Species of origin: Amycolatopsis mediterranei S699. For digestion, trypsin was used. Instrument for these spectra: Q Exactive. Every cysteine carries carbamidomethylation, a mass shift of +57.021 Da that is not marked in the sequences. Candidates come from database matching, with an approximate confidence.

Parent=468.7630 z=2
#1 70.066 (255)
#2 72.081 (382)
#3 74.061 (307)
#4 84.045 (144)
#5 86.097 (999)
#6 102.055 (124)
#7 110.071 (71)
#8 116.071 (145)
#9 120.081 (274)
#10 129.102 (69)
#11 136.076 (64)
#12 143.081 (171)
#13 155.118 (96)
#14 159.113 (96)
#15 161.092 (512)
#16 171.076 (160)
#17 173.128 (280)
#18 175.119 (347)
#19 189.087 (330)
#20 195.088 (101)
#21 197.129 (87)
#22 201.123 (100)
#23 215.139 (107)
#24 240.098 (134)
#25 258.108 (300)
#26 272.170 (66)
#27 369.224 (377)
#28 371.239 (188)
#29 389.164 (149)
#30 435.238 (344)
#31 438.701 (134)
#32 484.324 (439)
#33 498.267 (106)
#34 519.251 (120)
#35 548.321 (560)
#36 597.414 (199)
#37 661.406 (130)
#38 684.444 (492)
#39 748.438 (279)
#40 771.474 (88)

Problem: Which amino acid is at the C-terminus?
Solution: Arginine, written R.

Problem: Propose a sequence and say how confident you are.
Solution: TSSILLM[Oxidation]R
Conf.: 99%

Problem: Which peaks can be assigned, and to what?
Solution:
  175.119 y1
  435.238 y3
  548.321 y4
  661.406 y5
  748.438 y6
  189.087 b2
  371.239 y3-CH4SO
  484.324 y4-CH4SO
  684.444 y6-CH4SO
  771.474 y7-CH4SO
  171.076 b2-H2O
  258.108 b3-H2O
  74.061 a1
  161.092 a2
  173.128 int SI-CO
  201.123 int SI
  86.097 immonium L/I

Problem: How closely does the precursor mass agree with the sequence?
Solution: Calc. m/z 468.7628, error +0.5 ppm.

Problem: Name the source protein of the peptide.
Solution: CRP/FNR family transcriptional regulator (RAM_07715, A0A9R0U704), residues 414 to 421 (other genes whose proteins hold it: 1).

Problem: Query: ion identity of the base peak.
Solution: Assignment for m/z 86.097: immonium L/I, i.e. the immonium ion of leucine or isoleucine.